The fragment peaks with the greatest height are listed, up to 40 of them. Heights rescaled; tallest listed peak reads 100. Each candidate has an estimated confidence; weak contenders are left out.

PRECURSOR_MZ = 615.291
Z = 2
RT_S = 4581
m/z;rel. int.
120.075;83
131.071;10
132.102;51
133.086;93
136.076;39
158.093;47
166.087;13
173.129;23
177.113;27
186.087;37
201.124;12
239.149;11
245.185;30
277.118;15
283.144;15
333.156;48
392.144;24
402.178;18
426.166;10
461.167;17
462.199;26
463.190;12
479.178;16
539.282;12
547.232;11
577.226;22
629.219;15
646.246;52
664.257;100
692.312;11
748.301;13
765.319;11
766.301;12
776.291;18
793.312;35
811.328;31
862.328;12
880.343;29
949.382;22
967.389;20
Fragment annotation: {"y1 +L": 132.102, "y2 +I": 245.185, "b2 +NA": 186.087, "b3 +F": 333.156, "b4 +E": 462.199, "b5 +D": 577.226, "b6 +S": 664.257, "b7 +F": 811.328, "b6-18": 646.246, "b7-18": 793.312, "b8-18": 880.343, "a2": 158.093, "internal SI-28": 173.129, "internal SI": 201.124, "internal FE": 277.118, "internal FED": 392.144, "internal FEDS": 479.178}
Candidate sequences: {"NAFEDSFSSIL": "confident, 99%"}
PTMs: none
Monoisotopic mass: 1228.5612 Da
Bonds covered: 8 of 10
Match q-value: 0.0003
Protein: Nuclear factor erythroid 2-related factor 2 (NFE2L2, Q16236)
Protein's organism: Homo sapiens
Observed mass: 1228.567 Da

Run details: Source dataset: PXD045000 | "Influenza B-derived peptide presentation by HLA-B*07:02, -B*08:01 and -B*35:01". Species sampled: Homo sapiens. The study identifies influenza B virus peptides presented by HLA-B*07:02, -B*08:01 and -B*35:01, using C1R B-lymphoblastoid cells transfected with each allele, infected with influenza B or left uninfected, and profiling HLA class I immunopeptidomes. This deposit holds the uninfected C1R.B*07:02 and C1R.B*35:01 samples, each split into 9 peptide fraction pools. Sample details: strain: C1R.B*35:01; material: B-lymphoblastoid cells; genotype: transfected with HLA-B*35:01; treatment: uninfected; extract: HLA class I peptides immunopurified with W6/32 antibody; fraction: pool 8. The peptides were analyzed without enzymatic digestion. Measured on Q Exactive.